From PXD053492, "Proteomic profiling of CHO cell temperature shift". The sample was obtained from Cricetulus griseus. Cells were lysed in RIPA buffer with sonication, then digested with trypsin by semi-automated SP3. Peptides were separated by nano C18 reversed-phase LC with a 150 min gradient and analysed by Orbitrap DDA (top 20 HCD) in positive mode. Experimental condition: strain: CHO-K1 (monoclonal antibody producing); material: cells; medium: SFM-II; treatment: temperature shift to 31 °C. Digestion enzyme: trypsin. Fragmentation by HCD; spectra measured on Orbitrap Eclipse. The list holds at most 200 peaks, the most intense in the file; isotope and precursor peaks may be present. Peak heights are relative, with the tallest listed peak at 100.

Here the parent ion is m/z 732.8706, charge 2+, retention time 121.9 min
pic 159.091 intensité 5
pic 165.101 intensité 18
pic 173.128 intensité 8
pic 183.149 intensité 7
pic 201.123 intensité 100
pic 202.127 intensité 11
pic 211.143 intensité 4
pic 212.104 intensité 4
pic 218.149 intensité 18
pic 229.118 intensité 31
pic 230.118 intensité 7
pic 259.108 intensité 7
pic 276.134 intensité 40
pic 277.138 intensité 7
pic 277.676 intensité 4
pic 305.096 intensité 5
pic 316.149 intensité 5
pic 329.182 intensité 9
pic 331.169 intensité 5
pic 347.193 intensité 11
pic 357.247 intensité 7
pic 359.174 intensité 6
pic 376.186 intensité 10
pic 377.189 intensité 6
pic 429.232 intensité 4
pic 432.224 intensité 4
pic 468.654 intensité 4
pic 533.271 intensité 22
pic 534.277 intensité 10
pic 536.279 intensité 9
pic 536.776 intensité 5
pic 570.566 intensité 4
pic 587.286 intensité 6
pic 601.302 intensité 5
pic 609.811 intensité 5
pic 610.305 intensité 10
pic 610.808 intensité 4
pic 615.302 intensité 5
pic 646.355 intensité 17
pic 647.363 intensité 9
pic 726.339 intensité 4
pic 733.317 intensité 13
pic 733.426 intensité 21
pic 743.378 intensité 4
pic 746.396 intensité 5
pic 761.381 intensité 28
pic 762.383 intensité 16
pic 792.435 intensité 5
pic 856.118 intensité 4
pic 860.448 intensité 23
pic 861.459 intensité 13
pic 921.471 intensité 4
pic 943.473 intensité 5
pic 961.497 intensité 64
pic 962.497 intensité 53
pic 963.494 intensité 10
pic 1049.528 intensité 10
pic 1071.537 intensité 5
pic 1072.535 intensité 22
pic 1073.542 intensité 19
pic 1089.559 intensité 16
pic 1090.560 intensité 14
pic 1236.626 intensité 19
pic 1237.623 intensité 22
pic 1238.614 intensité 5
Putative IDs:
#1 DIFQTVDLWEAK (99%)
Modifications: none; Chemical formula: C68H101N15O21; Calculated mass: 1463.7296 Da; Error: -2.0 ppm; Matched intensity: 78%; Bonds covered: 9 of 11; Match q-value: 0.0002; From protein: Transgelin (Tagln2, G3H7Z2); Protein's organism: Cricetulus griseus; Order taken from the database: D1-I2, A11-K12
What each peak is:
y2 +AK	218.149
y3 +E	347.193
y4 +W	533.271
y5 +L	646.355
y6 +D	761.381
y7 +V	860.448
y8 +T	961.497
y9 +Q	1089.559
y10 +F	1236.626
b2 +DI	229.118
b3 +F	376.186
y3-H2O	329.182
y9-H2O	1071.537
y9-NH3	1072.535
y9-H2O 2+	536.279
y10-H2O 2+	609.811
y10-NH3 2+	610.305
b5-H2O	587.286
a2	201.123
int FQ	276.134
int TVD	316.149
int TVDL	429.232
immonium W	159.091
a2 iso1	202.127
b2 iso1	230.118
int FQ iso1	277.138
y4 iso1	534.277
y10-NH3 2+ iso1	610.808
y5 iso1	647.363
y6 iso1	762.383
y7 iso1	861.459
y8 iso1	962.497
y8 iso2	963.494
y9-NH3 iso1	1073.542
y9 iso1	1090.560
y10 iso1	1237.623